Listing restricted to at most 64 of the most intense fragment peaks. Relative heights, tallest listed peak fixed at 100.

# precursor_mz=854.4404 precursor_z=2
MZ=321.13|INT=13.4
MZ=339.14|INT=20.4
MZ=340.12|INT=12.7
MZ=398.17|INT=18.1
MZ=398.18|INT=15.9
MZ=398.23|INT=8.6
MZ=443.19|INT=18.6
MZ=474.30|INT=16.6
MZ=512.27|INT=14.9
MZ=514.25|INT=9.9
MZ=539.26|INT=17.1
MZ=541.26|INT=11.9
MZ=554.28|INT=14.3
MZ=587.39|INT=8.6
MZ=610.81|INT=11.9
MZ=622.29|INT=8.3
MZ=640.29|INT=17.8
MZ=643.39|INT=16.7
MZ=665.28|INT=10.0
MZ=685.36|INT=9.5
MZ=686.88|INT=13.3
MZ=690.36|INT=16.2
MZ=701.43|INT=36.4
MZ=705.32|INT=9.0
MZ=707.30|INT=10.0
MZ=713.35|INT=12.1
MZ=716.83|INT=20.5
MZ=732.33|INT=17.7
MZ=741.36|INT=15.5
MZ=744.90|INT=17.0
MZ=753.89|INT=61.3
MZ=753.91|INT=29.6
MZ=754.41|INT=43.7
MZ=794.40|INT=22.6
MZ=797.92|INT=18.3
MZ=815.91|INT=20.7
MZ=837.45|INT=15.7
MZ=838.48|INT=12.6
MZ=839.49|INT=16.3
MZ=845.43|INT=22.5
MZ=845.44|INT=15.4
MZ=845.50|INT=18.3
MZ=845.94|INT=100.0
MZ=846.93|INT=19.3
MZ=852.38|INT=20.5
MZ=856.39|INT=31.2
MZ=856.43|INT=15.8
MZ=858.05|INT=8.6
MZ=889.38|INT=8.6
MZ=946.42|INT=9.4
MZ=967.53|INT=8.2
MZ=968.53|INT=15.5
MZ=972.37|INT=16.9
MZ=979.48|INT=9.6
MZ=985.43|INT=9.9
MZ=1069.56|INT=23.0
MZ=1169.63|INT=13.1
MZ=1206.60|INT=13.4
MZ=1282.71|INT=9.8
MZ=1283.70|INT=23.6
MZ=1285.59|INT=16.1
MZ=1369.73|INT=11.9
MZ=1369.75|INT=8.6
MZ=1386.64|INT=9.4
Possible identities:
- NSHSLTTEHNLSVLR, probability 99%
Mods: none; Theoretical neutral mass: 1706.8700 Da; Error: -2.2 ppm; Intensity explained: 35%; Backbone bonds with an ion: 10 of 14; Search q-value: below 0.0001; Species: Homo sapiens; Neutral mass: 1706.866 Da
What each peak is: 474.30 = y4, 587.39 = y5, 701.43 = y6, 838.48 = y7, 967.53 = y8, 1169.63 = y10, 1282.71 = y11, 1369.75 = y12, 685.36 = y12++, 753.91 = y13++, 339.14 = b3, 539.26 = b5, 640.29 = b6, 741.36 = b7, 744.90 = y13-H2O++, 321.13 = b3-H2O, 622.29 = b6-H2O, 852.38 = b8-H2O, 845.44 = prec-H2O++, 845.94 = prec-NH3++

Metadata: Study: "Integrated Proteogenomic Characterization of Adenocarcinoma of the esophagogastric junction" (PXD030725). The analysed material came from Homo sapiens. Sample conditions: material: esophagogastric junction tissue. Digested with trypsin. Instrument | autoflex.